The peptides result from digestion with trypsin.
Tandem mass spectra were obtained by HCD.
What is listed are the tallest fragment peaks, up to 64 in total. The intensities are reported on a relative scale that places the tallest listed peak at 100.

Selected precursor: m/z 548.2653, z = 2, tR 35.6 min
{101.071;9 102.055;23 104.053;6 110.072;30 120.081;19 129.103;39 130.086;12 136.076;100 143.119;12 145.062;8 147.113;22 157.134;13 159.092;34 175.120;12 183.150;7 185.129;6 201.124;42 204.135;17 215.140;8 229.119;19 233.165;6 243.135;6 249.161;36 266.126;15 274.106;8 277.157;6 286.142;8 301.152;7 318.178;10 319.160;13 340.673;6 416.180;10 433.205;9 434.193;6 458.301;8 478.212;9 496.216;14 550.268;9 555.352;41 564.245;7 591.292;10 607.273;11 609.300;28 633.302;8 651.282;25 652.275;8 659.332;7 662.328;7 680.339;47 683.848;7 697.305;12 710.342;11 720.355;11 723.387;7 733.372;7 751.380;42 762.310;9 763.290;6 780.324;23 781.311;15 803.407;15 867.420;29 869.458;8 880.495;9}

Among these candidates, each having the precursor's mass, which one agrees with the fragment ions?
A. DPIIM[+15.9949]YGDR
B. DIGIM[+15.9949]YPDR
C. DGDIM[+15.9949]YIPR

Candidate B, DIGIM[+15.9949]YPDR.

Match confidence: very likely, 95%
Fragment annotation: imm(M) = 104.053; imm(Y) = 136.076; y1 = 175.120; a2 = 201.124; b2 = 229.119; b3 = 286.142; y4 = 550.268; y5-CH4SO = 633.302; y5 = 697.305; y7-CH4SO = 803.407; y7 = 867.420